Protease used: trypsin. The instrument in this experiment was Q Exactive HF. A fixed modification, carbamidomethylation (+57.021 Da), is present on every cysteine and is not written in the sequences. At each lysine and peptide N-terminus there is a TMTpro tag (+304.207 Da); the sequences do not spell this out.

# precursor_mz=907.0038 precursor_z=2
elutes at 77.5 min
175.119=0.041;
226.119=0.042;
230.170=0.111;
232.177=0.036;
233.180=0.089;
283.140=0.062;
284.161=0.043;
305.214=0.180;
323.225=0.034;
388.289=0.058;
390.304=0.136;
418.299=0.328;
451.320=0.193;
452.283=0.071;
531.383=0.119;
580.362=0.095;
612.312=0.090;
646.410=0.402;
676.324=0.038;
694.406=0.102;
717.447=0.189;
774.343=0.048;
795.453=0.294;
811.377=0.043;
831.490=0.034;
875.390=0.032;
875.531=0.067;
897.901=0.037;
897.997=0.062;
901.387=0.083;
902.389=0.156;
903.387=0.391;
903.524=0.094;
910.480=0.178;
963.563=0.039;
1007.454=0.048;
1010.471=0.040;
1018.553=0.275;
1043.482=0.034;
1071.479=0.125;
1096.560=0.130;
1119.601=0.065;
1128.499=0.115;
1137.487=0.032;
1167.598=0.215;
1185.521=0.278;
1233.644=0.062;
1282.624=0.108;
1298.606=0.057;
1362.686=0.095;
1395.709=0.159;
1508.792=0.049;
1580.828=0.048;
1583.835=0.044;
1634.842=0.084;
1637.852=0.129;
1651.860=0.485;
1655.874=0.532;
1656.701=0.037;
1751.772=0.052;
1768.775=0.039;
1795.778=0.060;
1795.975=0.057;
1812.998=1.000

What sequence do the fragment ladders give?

Precursor m/z 907.0038 at 2+ works out to 1811.993 Da neutral mass.

For the y series, read from the C-terminus and start from water plus a proton (19.018):
y1 451.320: +432.302 = K(+304.21)
y2 580.362: +129.042 = E
y3 694.406: +114.044 = N
y4 795.453: +101.047 = T
y5 910.480: +115.027 = D
y6 1096.560: +186.080 = W
y7 1167.598: +71.038 = A
y8 1282.624: +115.026 = D
y9 1395.709: +113.085 = L/I
Subtract the last y ion from the whole peptide (MH+): 417.29 = L/I with the terminal +304.21

b series, read from the N-terminus, starting from a proton (1.007):
b1 418.299: +417.292 = L/I with the terminal +304.21
b2 531.383: +113.084 = L/I
b3 646.410: +115.027 = D
b4 717.447: +71.037 = A
b5 903.524: +186.077 = W
b6 1018.553: +115.029 = D
b7 1119.601: +101.048 = T
b8 1233.644: +114.043 = N
b9 1362.686: +129.042 = E
MH+ minus water minus the last b ion: 432.30 = K(+304.21)

Peptide: ILDAWDTNEK | calculated mass: 1811.991 Da. Telling L from I takes more than these masses.

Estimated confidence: 99%
Fragment matches:
| m/z | ion |
|---|---|
| 1812.998 | precursor |
| 646.410 | b3 |
| 418.299 | b1 |
| 795.453 | y4 |
| 1018.553 | b6 |
| 1167.598 | y7 |
| 451.320 | y1 |
| 717.447 | b4 |
| 305.214 | tag ion |
| 910.480 | y5 |
| 1395.709 | y9 |
| 390.304 | a1 |
| 1096.560 | y6 |
| 531.383 | b2 |
| 1282.624 | y8 |
| 694.406 | y3 |
| 1362.686 | b9 |
| 580.362 | y2 |
| 903.524 | b5 |
| 875.531 | a5 |
| 1119.601 | b7 |
| 897.997 | precursor-H2O²⁺ |
| 1233.644 | b8 |